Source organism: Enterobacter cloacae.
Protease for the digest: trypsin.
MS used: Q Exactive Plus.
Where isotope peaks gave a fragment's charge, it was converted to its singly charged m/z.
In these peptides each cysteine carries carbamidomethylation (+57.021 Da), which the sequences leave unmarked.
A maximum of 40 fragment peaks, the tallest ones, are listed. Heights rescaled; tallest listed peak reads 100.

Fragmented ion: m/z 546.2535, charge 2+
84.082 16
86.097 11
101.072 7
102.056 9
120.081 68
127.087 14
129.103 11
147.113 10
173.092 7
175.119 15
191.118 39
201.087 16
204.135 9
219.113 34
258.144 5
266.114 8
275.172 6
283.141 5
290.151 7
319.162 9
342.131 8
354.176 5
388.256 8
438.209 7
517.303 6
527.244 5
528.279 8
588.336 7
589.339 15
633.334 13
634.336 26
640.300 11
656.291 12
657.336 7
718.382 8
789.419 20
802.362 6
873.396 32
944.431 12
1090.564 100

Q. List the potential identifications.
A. FAAEQPEN(deam)GK, probability 99%

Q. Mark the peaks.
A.
ion	m/z
imm(K-NH3)	84.08
imm(Q)	101.07
imm(E)	102.06
imm(F)	120.08
y1-H2O	129.10
y1	147.11
a2	191.12
y2	204.14
b2	219.11
b3	290.15
y3	319.16
PEN(deam) internal	342.13
y5-H2O	527.24
y6-NH3	656.29
y7	802.36
y8	873.40
y9	944.43